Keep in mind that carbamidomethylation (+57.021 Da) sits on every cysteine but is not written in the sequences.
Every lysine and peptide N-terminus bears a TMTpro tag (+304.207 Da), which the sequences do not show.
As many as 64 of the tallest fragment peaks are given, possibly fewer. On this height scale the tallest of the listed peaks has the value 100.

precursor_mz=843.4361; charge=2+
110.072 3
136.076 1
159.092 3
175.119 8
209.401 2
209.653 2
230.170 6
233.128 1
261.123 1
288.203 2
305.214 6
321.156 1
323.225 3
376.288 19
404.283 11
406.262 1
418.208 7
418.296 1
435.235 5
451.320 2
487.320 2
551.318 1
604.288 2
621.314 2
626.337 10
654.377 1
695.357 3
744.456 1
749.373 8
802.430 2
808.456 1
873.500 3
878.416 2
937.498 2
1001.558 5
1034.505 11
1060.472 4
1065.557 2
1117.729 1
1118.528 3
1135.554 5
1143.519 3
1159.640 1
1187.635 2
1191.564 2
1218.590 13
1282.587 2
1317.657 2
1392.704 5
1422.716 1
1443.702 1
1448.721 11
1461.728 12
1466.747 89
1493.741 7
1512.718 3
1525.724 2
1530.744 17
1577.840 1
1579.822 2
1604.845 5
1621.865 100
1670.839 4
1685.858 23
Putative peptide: VM(+15.99)TGVEQWPYR, probability 99%
Modified residues: oxidation on M2
Error: +0.5 ppm
Intensity explained: 34%
Taxon: Python bivittatus
Order not shown by the fragments: G4-V5, P9-Y10
Peak annotations: 175.119 y1, 435.235 y3, 621.314 y4, 749.373 y5, 878.416 y6, 1034.505 y8, 1135.554 y9, 1282.587 y10, 404.283 b1, 551.318 b2, 808.456 b5, 937.498 b6, 1065.557 b7, 321.156 y2-NH3, 418.208 y3-NH3, 604.288 y4-NH3, 1118.528 y9-NH3, 1218.590 y10-CH4SO, 487.320 b2-CH4SO, 744.456 b5-CH4SO, 873.500 b6-CH4SO, 1001.558 b7-CH4SO, 1187.635 b8-CH4SO, 1493.741 b10-H2O, 376.288 a1, 1685.858 prec, 136.076 Imm-Y, 159.092 Imm-W, 305.214 tag ion

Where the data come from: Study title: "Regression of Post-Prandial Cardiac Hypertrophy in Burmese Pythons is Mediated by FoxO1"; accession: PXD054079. The biological source of the sample is Python bivittatus. Conditions of this sample: material: heart ventricle tissue; mixed: pooled feeding timepoints (TMT multiplex). Digest: trypsin. MS/MS acquired on Q Exactive HF-X. Peaks come from MaxQuant's processed lists, in which most multiply charged fragments are given as 1+.